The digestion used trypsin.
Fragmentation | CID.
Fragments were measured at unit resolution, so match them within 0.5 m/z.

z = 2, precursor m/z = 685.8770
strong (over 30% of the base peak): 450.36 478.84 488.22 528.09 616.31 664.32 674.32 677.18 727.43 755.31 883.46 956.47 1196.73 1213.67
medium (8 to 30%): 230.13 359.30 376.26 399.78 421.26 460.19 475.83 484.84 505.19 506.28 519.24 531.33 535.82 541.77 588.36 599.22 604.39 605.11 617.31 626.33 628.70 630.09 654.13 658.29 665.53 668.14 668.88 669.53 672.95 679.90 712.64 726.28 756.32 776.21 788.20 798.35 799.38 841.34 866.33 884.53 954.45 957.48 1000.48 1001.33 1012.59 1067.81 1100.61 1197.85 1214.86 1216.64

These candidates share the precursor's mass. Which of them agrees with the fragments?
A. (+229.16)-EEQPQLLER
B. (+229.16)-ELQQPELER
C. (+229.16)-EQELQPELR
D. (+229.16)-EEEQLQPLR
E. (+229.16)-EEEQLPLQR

(+229.16)-EEQPQLLER, labeled A. Looking at matched b and y ions, we get 12 for A, 7 for B, 8 for C, 8 for D and 8 for E.

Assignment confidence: high, 99%
Peaks accounted for: 359.30 is b(1); 460.19 is a(2); 488.22 is b(2); 588.36 is a(3); 599.22 is b(3)-NH3; 616.31 is b(3); 617.31 is b(3) M+1; 658.29 is y(5); 677.18 is parent-H2O++; 755.31 is y(6); 756.32 is y(6) M+1; 841.34 is b(5); 883.46 is y(7); 884.53 is y(7) M+1; 954.45 is b(6); 1012.59 is y(8); 1196.73 is b(8); 1197.85 is b(8) M+1